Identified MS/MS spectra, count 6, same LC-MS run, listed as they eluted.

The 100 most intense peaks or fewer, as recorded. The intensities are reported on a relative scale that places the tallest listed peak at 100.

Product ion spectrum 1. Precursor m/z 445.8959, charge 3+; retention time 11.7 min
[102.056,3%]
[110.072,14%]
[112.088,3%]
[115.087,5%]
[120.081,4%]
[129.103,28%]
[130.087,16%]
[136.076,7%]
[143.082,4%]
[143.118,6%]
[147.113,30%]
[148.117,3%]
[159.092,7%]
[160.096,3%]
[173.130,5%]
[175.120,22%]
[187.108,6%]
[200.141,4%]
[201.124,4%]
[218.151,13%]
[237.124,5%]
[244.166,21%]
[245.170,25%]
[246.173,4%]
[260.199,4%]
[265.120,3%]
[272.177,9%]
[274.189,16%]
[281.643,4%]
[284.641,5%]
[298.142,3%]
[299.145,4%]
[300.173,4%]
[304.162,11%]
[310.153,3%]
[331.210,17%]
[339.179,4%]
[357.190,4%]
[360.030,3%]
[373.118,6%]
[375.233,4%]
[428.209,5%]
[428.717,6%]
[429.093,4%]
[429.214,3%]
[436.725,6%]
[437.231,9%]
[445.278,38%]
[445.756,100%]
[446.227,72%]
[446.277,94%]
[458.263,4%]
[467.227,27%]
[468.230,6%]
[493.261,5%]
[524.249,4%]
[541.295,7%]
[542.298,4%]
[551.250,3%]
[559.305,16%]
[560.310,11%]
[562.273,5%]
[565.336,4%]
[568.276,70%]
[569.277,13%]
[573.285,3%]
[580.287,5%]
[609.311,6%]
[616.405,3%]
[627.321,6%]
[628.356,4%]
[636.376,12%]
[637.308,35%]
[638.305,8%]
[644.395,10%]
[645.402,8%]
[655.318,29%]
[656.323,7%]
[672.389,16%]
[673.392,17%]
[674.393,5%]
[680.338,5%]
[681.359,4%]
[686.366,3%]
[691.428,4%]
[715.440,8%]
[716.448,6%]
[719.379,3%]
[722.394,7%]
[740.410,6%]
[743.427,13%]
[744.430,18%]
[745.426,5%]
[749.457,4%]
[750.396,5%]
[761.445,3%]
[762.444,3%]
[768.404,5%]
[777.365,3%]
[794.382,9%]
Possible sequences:
* EARPGSGITYER, probability 99%
Error: +6.0 ppm
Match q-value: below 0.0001
Protein match: ABC transporter, periplasmic substrate-binding protein (DVU_2384, Q729G7)
Neutral mass: 1334.666 Da
Ion assignments: a1+ at 102.056, imm R-NH3 at 112.088, imm Y at 136.076, y1+ at 175.120, y4++ at 284.641, y2+ at 304.162, b3-H2O+ at 339.179, b3+ at 357.190, y3+ at 467.227, y3+ isotope at 468.230, y4-NH3+ at 551.250, y4+ at 568.276, y4+ isotope at 569.277, b6-H2O+ at 580.287, a7+ at 627.321, b7-H2O+ at 637.308, b7-H2O+ isotope at 638.305, b7+ at 655.318, b7+ isotope at 656.323, y5+ at 681.359, a8+ at 740.410, b8-H2O+ at 750.396, b8+ at 768.404

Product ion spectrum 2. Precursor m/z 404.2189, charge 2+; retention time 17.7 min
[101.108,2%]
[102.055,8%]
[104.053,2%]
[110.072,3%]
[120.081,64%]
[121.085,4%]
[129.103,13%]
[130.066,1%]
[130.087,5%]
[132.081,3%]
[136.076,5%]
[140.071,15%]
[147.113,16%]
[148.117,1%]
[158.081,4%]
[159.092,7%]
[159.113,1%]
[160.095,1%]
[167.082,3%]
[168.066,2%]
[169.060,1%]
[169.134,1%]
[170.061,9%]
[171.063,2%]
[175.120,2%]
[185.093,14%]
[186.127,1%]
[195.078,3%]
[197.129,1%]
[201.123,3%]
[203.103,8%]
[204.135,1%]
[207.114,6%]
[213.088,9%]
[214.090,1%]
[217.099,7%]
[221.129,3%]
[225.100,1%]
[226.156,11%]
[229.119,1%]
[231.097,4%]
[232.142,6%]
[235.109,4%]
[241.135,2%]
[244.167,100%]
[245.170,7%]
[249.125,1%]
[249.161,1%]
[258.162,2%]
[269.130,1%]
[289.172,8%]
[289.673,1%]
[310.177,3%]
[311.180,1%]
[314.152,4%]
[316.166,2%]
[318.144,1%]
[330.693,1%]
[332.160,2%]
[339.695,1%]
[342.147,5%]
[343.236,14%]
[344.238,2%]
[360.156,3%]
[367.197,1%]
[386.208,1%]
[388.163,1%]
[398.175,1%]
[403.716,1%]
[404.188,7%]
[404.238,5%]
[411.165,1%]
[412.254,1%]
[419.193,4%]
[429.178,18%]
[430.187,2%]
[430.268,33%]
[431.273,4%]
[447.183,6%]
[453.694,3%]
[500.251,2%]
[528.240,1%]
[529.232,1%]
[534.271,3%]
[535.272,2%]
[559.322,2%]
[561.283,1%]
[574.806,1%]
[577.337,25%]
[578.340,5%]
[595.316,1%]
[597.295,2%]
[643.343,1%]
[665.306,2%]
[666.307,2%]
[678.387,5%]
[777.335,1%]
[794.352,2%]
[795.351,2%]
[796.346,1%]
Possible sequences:
* ETFSVPK, probability 99%
Error: +7.2 ppm
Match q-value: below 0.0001
Protein match: Translation initiation factor IF-2 (infB, Q72ER1)
Neutral mass: 806.423 Da
Ion assignments: imm K at 101.108, a1+ at 102.055, imm F at 120.081, imm F isotope at 121.085, y1-H2O+ at 129.103, y1-NH3+ at 130.087, y1+ at 147.113, y1+ isotope at 148.117, internal VP-CO at 169.134, internal VP at 197.129, a2+ at 203.103, internal FS-CO at 207.114, b2-H2O+ at 213.088, b2-H2O+ isotope at 214.090, internal FS-H2O at 217.099, internal TF-CO at 221.129, y2-H2O+ at 226.156, b2+ at 231.097, internal FS at 235.109, y2+ at 244.167, y2+ isotope at 245.170, internal TF at 249.125, y5++ at 289.172, y5++ isotope at 289.673, y6-H2O++ at 330.693, y6++ at 339.695, y3+ at 343.236, y3+ isotope at 344.238, b3-H2O+ at 360.156, y4-H2O+ at 412.254, y4+ at 430.268, y4+ isotope at 431.273, y5-H2O+ at 559.322, y5+ at 577.337, y5+ isotope at 578.340, y6+ at 678.387

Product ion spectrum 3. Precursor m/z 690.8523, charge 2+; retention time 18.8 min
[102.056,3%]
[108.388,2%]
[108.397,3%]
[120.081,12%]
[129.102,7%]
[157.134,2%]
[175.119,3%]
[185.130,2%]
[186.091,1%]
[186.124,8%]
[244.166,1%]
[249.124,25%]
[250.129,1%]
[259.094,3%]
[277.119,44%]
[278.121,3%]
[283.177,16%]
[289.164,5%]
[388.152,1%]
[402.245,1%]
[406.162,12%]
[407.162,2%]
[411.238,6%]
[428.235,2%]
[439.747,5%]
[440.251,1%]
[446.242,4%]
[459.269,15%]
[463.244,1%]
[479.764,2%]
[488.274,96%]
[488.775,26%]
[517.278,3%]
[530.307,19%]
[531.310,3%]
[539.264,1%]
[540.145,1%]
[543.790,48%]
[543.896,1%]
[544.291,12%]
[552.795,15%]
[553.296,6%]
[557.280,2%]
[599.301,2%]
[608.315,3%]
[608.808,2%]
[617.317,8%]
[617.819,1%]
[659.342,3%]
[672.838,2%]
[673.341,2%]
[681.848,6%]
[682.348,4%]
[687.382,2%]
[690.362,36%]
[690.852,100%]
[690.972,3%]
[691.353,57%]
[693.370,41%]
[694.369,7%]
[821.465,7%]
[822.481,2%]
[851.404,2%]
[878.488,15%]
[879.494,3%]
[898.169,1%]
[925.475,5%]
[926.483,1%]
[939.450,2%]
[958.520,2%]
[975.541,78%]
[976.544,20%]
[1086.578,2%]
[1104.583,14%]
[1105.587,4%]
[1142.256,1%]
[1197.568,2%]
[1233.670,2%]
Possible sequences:
* FEEPGKYAGLGGR, probability 99%
Error: +4.8 ppm
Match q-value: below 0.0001
Protein match: Aldehyde:ferredoxin oxidoreductase, tungsten-containing (aor, Q72CV4)
Neutral mass: 1379.690 Da
Ion assignments: imm E at 102.056, imm F at 120.081, y1+ at 175.119, internal GK at 186.124, a2+ at 249.124, a2+ isotope at 250.129, internal EE at 259.094, b2+ at 277.119, b2+ isotope at 278.121, internal PGK at 283.177, y3+ at 289.164, b3-H2O+ at 388.152, y4+ at 402.245, b3+ at 406.162, b3+ isotope at 407.162, y8++ at 411.238, y9++ at 439.747, y9++ isotope at 440.251, internal PGKY at 446.242, y5+ at 459.269, y10-NH3++ at 479.764, y10++ at 488.274, y10++ isotope at 488.775, internal PGKYA at 517.278, y6+ at 530.307, y6+ isotope at 531.310, y11-H2O++ at 543.790, y11-H2O++ isotope at 544.291, y11++ at 552.795, y11++ isotope at 553.296, y12-H2O++ at 608.315, y12-NH3++ at 608.808, y12++ at 617.317, y12++ isotope at 617.819, precursor-H2O++ at 681.848, precursor-H2O++ isotope at 682.348, precursor++ at 690.852, precursor++ isotope at 691.353, y7+ at 693.370, y7+ isotope at 694.369, y8+ at 821.465, b7+ at 851.404, y9+ at 878.488, y9+ isotope at 879.494, y10-NH3+ at 958.520, y10+ at 975.541, y10+ isotope at 976.544, y11-H2O+ at 1086.578, y11+ at 1104.583, y11+ isotope at 1105.587

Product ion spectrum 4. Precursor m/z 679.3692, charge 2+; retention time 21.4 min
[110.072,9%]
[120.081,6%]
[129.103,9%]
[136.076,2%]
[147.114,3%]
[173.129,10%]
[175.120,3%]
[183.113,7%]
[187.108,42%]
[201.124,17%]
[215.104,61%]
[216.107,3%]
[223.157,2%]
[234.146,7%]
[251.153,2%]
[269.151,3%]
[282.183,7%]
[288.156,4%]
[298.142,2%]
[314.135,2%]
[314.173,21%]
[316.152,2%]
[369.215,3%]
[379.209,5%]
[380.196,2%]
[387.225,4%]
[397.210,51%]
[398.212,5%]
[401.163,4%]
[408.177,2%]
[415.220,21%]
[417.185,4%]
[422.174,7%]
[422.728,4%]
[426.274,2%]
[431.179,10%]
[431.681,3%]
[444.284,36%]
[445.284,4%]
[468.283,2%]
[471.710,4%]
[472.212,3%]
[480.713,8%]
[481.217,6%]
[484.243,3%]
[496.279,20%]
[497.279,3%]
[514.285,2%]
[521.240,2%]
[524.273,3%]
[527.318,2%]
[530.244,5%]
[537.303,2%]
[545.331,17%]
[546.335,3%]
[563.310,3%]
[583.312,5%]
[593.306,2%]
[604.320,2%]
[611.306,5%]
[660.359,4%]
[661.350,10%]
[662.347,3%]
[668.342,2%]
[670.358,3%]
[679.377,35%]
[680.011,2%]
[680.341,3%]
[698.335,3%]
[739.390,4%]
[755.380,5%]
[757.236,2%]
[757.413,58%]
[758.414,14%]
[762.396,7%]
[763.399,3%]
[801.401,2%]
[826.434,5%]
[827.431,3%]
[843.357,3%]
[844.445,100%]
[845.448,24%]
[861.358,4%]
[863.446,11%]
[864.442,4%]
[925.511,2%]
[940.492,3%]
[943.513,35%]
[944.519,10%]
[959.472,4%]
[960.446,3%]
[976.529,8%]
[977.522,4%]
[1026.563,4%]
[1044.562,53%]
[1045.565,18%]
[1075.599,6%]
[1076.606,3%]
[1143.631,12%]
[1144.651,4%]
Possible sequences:
* DVVTVSPDTPISK, probability 99%
Error: +7.5 ppm
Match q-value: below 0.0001
Protein match: CBS domain-containing protein (MMP1016, Q6LYH5)
Neutral mass: 1356.724 Da
Ion assignments: y1-H2O+ at 129.103, y1+ at 147.114, internal VT-CO at 173.129, internal VT-H2O at 183.113, a2+ at 187.108, internal VT at 201.124, b2+ at 215.104, b2+ isotope at 216.107, y2+ at 234.146, internal TVS at 288.156, internal PDT at 314.135, b3+ at 314.173, y7++ at 379.209, a4+ at 387.225, b4-H2O+ at 397.210, b4-H2O+ isotope at 398.212, b4+ at 415.220, y8++ at 422.728, y4-H2O+ at 426.274, y4+ at 444.284, y4+ isotope at 445.284, b5-H2O+ at 496.279, b5-H2O+ isotope at 497.279, b5+ at 514.285, internal PDTPI at 524.273, y5-H2O+ at 527.318, y5+ at 545.331, y5+ isotope at 546.335, y11-H2O++ at 563.310, b6-H2O+ at 583.312, internal PDTPIS at 611.306, y6+ at 660.359, precursor-H2O++ at 670.358, y7+ at 757.413, y7+ isotope at 758.414, y8-H2O+ at 826.434, y8-H2O+ isotope at 827.431, y8+ at 844.445, y8+ isotope at 845.448, y9-H2O+ at 925.511, y9+ at 943.513, y9+ isotope at 944.519, y10+ at 1044.562, y10+ isotope at 1045.565, y11+ at 1143.631

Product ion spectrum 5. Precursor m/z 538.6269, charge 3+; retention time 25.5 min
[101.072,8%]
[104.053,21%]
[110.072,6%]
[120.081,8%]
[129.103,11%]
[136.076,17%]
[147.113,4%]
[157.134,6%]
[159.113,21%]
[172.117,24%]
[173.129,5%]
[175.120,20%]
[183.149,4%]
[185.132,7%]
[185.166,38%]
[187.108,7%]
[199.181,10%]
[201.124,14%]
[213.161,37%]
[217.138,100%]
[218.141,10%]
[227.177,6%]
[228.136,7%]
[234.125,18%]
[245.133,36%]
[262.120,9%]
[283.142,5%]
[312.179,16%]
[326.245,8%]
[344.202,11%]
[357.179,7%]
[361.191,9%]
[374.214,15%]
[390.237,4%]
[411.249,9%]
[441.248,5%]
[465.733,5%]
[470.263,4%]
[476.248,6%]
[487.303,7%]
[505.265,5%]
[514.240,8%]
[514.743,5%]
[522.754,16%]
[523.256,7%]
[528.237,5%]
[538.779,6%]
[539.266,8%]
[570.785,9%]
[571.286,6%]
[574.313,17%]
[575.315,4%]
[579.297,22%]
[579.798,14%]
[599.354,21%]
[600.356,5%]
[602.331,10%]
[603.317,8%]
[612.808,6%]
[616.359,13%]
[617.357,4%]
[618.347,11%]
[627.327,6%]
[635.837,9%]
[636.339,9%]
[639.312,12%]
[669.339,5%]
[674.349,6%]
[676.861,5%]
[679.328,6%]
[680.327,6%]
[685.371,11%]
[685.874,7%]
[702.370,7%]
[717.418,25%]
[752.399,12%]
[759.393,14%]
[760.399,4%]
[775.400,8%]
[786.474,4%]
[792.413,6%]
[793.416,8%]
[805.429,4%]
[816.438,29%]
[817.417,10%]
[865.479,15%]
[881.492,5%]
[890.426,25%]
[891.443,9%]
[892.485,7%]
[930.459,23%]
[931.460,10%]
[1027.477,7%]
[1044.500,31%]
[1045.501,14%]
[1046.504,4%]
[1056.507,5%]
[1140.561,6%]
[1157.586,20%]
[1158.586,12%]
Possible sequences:
* MIVILNNGGQYVHR, probability 99%
Error: +5.0 ppm
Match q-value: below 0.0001
Protein match: GMP synthase [glutamine-hydrolyzing] subunit A (guaAA, Q6LXA7)
Neutral mass: 1612.859 Da
Ion assignments: imm Q at 101.072, imm M at 104.053, imm H at 110.072, imm Y at 136.076, y1+ at 175.120, internal IL-CO at 199.181, a2+ at 217.138, a2+ isotope at 218.141, internal IL at 227.177, internal LN at 228.136, b2+ at 245.133, y2+ at 312.179, b3+ at 344.202, y3+ at 411.249, y8++ at 465.733, y9-NH3++ at 514.240, y9-NH3++ isotope at 514.743, y9++ at 522.754, y9++ isotope at 523.256, y10-NH3++ at 570.785, y10-NH3++ isotope at 571.286, y4+ at 574.313, y4+ isotope at 575.315, y10++ at 579.297, y10++ isotope at 579.798, y11-NH3++ at 627.327, y11++ at 635.837, y11++ isotope at 636.339, y12-NH3++ at 676.861, y12++ at 685.371, y12++ isotope at 685.874, y5+ at 702.370, y6+ at 759.393, y6+ isotope at 760.399, y8+ at 930.459, y8+ isotope at 931.460, y9-NH3+ at 1027.477, y9+ at 1044.500, y9+ isotope at 1045.501, y9+ 2nd isotope at 1046.504, y10-NH3+ at 1140.561, y10+ at 1157.586, y10+ isotope at 1158.586
Apparently also in the isolation window: VLILYGGGSAK, 2+, precursor 539.32. Ions: y1+ at 147.113, b2+ at 213.161, b3+ at 326.245, y6+ at 476.248, y7+ at 639.312, y8+ at 752.399, y9+ at 865.479

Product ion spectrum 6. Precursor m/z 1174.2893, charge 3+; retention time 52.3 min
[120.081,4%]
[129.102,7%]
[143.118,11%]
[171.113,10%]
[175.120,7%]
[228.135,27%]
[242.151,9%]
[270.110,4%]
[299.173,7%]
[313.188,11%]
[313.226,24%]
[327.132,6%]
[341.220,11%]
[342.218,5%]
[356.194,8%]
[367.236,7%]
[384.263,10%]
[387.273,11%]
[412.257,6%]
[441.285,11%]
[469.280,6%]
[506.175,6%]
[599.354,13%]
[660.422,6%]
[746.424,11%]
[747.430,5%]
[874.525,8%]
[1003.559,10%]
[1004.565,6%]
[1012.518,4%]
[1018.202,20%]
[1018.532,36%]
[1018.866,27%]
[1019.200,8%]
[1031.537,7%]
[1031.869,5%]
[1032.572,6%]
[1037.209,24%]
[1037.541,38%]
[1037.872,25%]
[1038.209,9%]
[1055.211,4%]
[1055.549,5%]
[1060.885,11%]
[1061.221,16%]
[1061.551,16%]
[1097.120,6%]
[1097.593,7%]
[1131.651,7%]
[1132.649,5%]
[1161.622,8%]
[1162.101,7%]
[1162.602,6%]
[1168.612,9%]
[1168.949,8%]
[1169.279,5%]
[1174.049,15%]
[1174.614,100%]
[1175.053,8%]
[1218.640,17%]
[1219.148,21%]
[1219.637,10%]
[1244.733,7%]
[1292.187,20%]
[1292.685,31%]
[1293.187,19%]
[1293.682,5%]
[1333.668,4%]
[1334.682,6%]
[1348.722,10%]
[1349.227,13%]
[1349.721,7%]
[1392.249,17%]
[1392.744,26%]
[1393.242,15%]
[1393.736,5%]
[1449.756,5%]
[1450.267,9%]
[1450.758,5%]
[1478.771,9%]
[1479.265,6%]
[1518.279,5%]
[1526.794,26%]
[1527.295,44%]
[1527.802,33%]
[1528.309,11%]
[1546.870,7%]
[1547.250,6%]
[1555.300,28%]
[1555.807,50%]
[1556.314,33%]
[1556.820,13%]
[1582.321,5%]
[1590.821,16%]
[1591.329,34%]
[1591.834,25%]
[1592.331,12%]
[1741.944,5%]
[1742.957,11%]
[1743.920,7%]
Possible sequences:
* VAGIAGPGDSLFNEETFETLEVLKEKFPDLVR, probability 99%
Error: +9.2 ppm
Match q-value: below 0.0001
Protein match: FeMo cofactor biosynthesis protein NifB (MMP0658, Q6LZH0)
Neutral mass: 3519.846 Da
Ion assignments: imm F at 120.081, a2+ at 143.118, b2+ at 171.113, y1+ at 175.120, b3+ at 228.135, internal AGI at 242.151, internal PGD at 270.110, internal GIAG at 299.173, internal AGIA at 313.188, a4+ at 313.226, internal GPGD at 327.132, b4+ at 341.220, a5+ at 384.263, y3+ at 387.273, b5+ at 412.257, a6+ at 441.285, b6+ at 469.280, y5+ at 599.354, y6+ at 746.424, y6+ isotope at 747.430, y7+ at 874.525, y8+ at 1003.559, y8+ isotope at 1004.565, y17++ at 1032.572, y18++ at 1097.120, y9+ at 1131.651, y9+ isotope at 1132.649, y19++ at 1161.622, y20++ at 1218.640, y20++ isotope at 1219.148, y10+ at 1244.733, y21++ at 1292.187, y21++ isotope at 1292.685, y21++ 2nd isotope at 1293.187, y21++ 3rd isotope at 1293.682, y22++ at 1348.722, y22++ isotope at 1349.227, y22++ 2nd isotope at 1349.721, y23++ at 1392.249, y23++ isotope at 1392.744, y23++ 2nd isotope at 1393.242, y23++ 3rd isotope at 1393.736, y24++ at 1449.756, y24++ isotope at 1450.267, y24++ 2nd isotope at 1450.758, y26-NH3++ at 1518.279, y26++ at 1526.794, y26++ isotope at 1527.295, y26++ 2nd isotope at 1527.802, y26++ 3rd isotope at 1528.309, y27++ at 1555.300, y27++ isotope at 1555.807, y27++ 2nd isotope at 1556.314, y27++ 3rd isotope at 1556.820, y28-NH3++ at 1582.321, y28++ at 1590.821, y28++ isotope at 1591.329, y28++ 2nd isotope at 1591.834, y28++ 3rd isotope at 1592.331

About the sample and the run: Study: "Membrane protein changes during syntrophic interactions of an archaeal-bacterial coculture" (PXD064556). The study covers Nitratidesulfovibrio vulgaris str. Hildenborough and Methanococcus maripaludis S2. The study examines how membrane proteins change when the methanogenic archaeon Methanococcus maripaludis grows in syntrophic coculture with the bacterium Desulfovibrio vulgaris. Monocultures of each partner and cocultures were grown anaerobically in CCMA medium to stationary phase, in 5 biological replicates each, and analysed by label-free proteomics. Sample details: material: whole cells; medium: CCMA medium, anaerobic, 37 °C; time: stationary phase. The protease used was trypsin. Fragment spectra were generated by HCD and measured on Orbitrap Exploris 480.